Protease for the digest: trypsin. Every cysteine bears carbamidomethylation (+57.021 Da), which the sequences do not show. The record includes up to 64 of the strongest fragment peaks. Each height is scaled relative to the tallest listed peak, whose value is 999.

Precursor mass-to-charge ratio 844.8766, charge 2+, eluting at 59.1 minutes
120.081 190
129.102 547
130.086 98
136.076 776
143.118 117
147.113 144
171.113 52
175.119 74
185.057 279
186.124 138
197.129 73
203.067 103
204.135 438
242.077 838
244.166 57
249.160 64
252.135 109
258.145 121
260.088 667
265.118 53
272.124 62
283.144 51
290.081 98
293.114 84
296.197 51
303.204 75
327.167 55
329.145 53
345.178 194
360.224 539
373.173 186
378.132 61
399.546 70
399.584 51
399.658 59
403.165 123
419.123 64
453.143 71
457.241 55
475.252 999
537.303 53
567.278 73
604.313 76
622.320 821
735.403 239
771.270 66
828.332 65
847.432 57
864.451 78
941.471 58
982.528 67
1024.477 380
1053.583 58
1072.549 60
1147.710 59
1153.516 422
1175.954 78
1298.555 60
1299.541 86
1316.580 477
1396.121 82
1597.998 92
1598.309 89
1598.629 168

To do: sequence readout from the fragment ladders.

For the precursor at m/z 844.8766 in charge state 2+, the neutral mass is 1687.739 Da.

In the y series, reading runs from the C-terminus and begins at water plus a proton (19.018):
y1 147.113: +128.095 = K
y2 204.135: +57.022 = G
y3 303.204: +99.069 = V
y4 360.224: +57.020 = G
y5 475.252: +115.028 = a mass that would fit D
y6 622.320: +147.068 = F
y7 735.403: +113.083 = L/I
y8 864.451: +129.048 = E
y9 1024.477: +160.026 = C(+57.02)
y10 1153.516: +129.039 = E
y11 1316.580: +163.064 = Y
MH+ exceeds the last y ion by 372.17, corresponding to a mass that would fit W + W

b fragments, read from the N-terminus, starting with one proton (1.007):
b2 203.067: +202.060 = a gap consistent with A + M, or D + S
b3 260.088: +57.021 = G
b4 373.173: +113.085 = L/I

That gives (202.060 Da)GLYECELF(115.028 Da)GVGK; these steps do not settle the rest. I and L are not distinguished.

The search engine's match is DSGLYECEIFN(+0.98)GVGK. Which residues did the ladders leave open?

DS weighs 202.059, for the gap of 202.060.
N(+0.98) weighs 115.027, for the gap of 115.028.
Its calculated mass is 1687.740 Da, and the precursor gives 1687.739.

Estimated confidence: 99%
Assigned peaks:
* 475.252 = y5
* 242.077 = b3-H2O
* 622.320 = y6
* 136.076 = Y immonium
* 260.088 = b3
* 129.102 = y1-H2O
* 360.224 = y4
* 1316.580 = y11
* 204.135 = y2
* 1153.516 = y10
* 1024.477 = y9
* 185.057 = b2-H2O
* 735.403 = y7
* 345.178 = a4
* 120.081 = F immonium
* 373.173 = b4
* 147.113 = y1
* 186.124 = y2-H2O
* 403.165 = int CEI
* 258.145 = int SGL
* 143.118 = int GL-CO
* 203.067 = b2
* 130.086 = y1-NH3
* 290.081 = int EC
* 293.114 = int YE
* 864.451 = y8
* 303.204 = y3
* 453.143 = int YEC
* 419.123 = int ECE
* 272.124 = int N(+0.98)GV
* 265.118 = int YE-CO
* 329.145 = int N(+0.98)GVG
* 171.113 = int GL